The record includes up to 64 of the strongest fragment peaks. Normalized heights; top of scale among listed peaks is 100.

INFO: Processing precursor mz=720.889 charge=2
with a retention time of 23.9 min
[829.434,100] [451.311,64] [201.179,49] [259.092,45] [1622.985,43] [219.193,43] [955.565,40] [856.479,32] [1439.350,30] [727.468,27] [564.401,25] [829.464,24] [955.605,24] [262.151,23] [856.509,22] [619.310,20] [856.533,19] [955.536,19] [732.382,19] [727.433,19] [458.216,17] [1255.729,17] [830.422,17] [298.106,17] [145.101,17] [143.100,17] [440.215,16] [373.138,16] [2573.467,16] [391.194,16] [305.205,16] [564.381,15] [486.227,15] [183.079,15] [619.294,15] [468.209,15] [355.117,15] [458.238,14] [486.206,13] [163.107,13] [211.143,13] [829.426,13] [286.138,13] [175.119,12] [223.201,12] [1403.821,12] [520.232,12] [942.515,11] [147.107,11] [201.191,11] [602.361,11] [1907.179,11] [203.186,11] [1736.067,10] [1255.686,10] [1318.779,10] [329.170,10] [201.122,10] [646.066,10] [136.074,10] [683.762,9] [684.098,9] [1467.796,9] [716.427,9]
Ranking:
1) EADGIVEYLK[+304.2054] - 99%
Share of listed intensity explained: 22% | Cleavages seen: 6 of 9 | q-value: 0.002 | Organism: Arachis hypogaea
Labelled peaks: immonium Y 136.074 | b2-18 183.079 | int DGI 286.138 | b3-18 298.106 | b4 373.138 | y1 451.311 | b5-18 468.209 | b5 486.227 | y2 564.401 | y3 727.468 | y4 856.509 | y5 955.565

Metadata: Species of origin: Arachis hypogaea. The sample: run type: fraction series; material: shell; extract: high-pH reversed-phase peptide fraction; itraq channels: mixed treatment conditions. Proteins were cut into peptides with trypsin. Instrument = TripleTOF 5600.